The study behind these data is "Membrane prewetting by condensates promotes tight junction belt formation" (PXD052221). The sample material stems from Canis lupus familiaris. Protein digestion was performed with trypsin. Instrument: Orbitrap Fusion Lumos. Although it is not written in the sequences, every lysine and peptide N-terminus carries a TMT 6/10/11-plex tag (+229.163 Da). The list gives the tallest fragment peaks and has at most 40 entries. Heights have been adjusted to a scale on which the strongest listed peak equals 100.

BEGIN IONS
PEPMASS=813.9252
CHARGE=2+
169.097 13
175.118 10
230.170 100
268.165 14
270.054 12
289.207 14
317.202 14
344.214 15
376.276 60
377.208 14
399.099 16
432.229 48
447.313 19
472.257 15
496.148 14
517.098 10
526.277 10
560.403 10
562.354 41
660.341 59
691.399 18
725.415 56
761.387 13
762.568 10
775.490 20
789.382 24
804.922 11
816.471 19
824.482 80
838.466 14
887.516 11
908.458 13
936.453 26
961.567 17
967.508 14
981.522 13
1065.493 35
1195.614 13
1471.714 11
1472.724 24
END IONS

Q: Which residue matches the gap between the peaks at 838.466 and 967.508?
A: gap=129.042; residue=glutamate (E); residue mass=129.043

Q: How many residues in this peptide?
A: 9 residues long.

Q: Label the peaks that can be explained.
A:
230.170 → cleaved tag
289.207 → a1
317.202 → b1
376.276 → y1
432.229 → b2
562.354 → y2
660.341 → b4
691.399 → y3
761.387 → a5
789.382 → b5
804.922 → prec-H2O^2
838.466 → y4
908.458 → a6
936.453 → b6
967.508 → y5
1065.493 → b7
1195.614 → y7

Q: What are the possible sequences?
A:
1. SDLDEFEWK (99%)

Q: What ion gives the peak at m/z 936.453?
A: What appears at m/z 936.453 is b6, namely the first 6 residues (SDLDEF), charge 1+.